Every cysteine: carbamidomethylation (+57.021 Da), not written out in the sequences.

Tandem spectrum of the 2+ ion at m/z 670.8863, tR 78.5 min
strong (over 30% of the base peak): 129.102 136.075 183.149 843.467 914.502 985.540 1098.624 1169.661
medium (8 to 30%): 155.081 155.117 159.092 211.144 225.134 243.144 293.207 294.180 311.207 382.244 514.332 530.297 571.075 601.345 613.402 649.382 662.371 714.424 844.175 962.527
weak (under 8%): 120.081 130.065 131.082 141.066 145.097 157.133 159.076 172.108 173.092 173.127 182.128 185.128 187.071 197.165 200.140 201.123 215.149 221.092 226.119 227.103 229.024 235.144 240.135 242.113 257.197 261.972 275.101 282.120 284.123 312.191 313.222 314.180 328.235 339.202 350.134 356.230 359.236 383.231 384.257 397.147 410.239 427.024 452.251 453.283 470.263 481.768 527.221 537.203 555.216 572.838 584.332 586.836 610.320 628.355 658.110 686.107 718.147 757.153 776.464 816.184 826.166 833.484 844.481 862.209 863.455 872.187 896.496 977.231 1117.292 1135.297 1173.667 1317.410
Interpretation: [Carbamyl]-KALAAELNQLRA - high
Molecular formula: C57H101N19O18; Precursor error: +0.6 ppm; Bonds covered: 8 of 11; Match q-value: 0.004; Precursor neutral mass: 1339.758 Da
Interpreted peaks: 359.236 y3; 601.345 y5; 714.424 y6; 843.467 y7; 914.502 y8; 985.540 y9; 1098.624 y10; 1169.661 y11; 172.108 b1; 243.144 b2; 356.230 b3; 896.496 y8-H2O; 225.134 b2-H2O; 226.119 b2-NH3; 339.202 b3-NH3; 410.239 b4-NH3; 610.320 b6-NH3; 215.149 a2; 328.235 a3; 662.371 precursor-NH3^2; 157.133 int(AL-CO); 185.128 int(AL)

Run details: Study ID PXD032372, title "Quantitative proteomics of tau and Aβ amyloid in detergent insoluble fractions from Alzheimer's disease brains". Material from Homo sapiens was analysed. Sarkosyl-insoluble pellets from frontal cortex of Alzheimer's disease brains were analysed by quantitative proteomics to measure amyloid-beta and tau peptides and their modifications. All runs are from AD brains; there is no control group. Cleaved with Lys-N. Which instrument and fragmentation? Orbitrap Eclipse and HCD.